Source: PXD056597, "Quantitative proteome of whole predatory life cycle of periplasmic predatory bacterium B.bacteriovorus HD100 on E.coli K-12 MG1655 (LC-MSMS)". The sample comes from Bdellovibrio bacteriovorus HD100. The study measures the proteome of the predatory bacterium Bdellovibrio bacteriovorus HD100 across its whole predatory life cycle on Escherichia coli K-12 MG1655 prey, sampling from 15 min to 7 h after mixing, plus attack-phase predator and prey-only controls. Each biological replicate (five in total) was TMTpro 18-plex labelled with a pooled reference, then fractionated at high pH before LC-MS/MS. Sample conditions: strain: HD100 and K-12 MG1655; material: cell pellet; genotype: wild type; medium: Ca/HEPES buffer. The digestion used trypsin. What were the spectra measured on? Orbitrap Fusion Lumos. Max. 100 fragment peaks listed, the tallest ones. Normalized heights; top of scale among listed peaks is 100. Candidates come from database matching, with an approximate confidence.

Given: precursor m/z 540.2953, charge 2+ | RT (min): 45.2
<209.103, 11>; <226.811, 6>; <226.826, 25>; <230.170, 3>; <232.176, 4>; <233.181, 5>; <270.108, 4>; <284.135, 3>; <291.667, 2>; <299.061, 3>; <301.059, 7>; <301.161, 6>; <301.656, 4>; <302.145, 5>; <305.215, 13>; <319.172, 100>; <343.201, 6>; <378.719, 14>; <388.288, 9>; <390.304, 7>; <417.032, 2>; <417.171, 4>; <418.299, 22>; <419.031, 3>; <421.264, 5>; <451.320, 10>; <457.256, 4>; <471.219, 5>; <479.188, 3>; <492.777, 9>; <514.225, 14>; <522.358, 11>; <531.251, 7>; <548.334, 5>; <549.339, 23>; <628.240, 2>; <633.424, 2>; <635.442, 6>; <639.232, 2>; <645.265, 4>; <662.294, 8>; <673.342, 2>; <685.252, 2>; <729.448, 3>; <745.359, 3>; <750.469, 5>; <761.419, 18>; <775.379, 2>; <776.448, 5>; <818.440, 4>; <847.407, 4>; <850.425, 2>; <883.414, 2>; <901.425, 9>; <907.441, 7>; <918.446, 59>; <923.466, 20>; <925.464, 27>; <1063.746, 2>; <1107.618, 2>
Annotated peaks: 319.172 [y3], 549.339 [b2], 418.299 [b1], 761.419 [b4], 514.225 [y5-NH3], 305.215 [whole tag], 662.294 [y6], 390.304 [a1], 531.251 [y5], 301.161 [y3-H2O], 302.145 [y3-NH3], 270.108 [internal-PDG], 818.440 [b5], 645.265 [y6-NH3], 417.171 [y4-NH3]
Proposed peptide: [+304.2071]-IMPDGSR (80%); or none of these (20%)
Neutral mass: 1078.576 Da